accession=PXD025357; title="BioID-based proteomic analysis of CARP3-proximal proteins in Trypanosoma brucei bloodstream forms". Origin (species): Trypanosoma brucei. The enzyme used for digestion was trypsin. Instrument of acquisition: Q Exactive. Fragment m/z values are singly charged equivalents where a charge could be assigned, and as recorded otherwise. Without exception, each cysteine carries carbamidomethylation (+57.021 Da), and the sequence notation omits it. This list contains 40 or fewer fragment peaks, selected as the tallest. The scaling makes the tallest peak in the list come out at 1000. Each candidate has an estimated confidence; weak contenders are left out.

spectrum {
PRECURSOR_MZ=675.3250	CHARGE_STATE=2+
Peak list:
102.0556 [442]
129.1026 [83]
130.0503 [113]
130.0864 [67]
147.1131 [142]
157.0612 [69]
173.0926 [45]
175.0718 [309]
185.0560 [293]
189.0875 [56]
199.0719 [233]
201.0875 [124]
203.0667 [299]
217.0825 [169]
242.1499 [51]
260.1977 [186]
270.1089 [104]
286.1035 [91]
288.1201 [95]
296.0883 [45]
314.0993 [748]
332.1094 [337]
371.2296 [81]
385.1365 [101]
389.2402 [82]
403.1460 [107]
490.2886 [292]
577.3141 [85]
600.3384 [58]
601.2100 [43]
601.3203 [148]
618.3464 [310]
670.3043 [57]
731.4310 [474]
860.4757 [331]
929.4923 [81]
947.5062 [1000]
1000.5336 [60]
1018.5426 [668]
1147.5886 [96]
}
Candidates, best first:
* DSEASEIQTELK (prob. 99%)
Elemental formula: C55H92N14O25
Calculated monoisotopic mass: 1348.6358 Da
Bond coverage: 10 of 11
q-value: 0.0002
Organism: Trypanosoma brucei
Neutral mass: 1348.635 Da
Residues the ladder does not order: D1-S2
Annotation:
immonium E 102.0556
y1-H2O+ 129.1026
y1-NH3+ 130.0864
y1+ 147.1131
int(EA-CO) 173.0926
a2+ 175.0718
b2-H2O+ 185.0560
int(SE-CO) 189.0875
int(SE-H2O) 199.0719
int(EA) 201.0875
b2+ 203.0667
int(SE) 217.0825
int(IQ) 242.1499
y2+ 260.1977
int(SEA-H2O) 270.1089
int(SEA) 288.1201
b3-H2O+ 314.0993
b3+ 332.1094
y3-H2O+ 371.2296
b4-H2O+ 385.1365
y3+ 389.2402
b4+ 403.1460
y4+ 490.2886
y5-H2O+ 600.3384
b6-H2O+ 601.2100
y5-NH3+ 601.3203
y5+ 618.3464
y6+ 731.4310
y7+ 860.4757
y8-H2O+ 929.4923
y8+ 947.5062
y9-H2O+ 1000.5336
y9+ 1018.5426
y10+ 1147.5886